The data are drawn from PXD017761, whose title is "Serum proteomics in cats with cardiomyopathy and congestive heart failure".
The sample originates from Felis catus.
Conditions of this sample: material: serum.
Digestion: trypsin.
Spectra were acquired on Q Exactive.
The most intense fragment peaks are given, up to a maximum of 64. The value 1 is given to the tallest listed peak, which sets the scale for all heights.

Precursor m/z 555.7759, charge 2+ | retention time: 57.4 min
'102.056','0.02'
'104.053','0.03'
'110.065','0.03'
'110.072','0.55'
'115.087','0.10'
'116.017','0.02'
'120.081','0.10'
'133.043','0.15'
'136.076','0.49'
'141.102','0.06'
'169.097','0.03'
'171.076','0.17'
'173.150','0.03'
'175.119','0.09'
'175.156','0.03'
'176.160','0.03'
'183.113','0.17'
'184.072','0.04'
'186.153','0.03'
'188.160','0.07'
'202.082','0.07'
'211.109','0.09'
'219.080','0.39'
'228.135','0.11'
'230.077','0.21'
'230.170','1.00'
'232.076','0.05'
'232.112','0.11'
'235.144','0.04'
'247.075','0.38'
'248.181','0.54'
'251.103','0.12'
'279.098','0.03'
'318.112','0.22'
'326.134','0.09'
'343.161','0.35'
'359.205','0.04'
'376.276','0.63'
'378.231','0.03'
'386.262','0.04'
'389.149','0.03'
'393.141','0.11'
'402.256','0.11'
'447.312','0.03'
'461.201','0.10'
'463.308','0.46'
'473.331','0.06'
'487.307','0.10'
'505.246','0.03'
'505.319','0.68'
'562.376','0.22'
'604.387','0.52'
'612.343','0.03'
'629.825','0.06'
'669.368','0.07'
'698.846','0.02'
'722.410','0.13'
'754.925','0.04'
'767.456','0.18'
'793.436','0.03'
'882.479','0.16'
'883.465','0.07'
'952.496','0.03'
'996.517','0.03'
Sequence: DMAAC[Carbamidomethyl]VSK[TMT6plex]
P(correct): 0.99
Modifications: carbamidomethylation on C5 and a TMT 6/10/11-plex tag on K8
Theoretical neutral mass: 1109.5412 Da
Mass error: -3.6 ppm
Share of listed intensity explained: 36%
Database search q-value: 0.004
Protein match: Serotransferrin (TF, A0ABI7XZV6)
Residues: 621-628
Precursor neutral mass: 1109.537 Da
Peak labels: 376.276 y1 | 463.308 y2 | 562.376 y3 | 722.410 y4 | 247.075 b2 | 318.112 b3 | 389.149 b4 | 219.080 a2 | 104.053 immonium M | 133.043 immonium C(cam) | 230.170 intact tag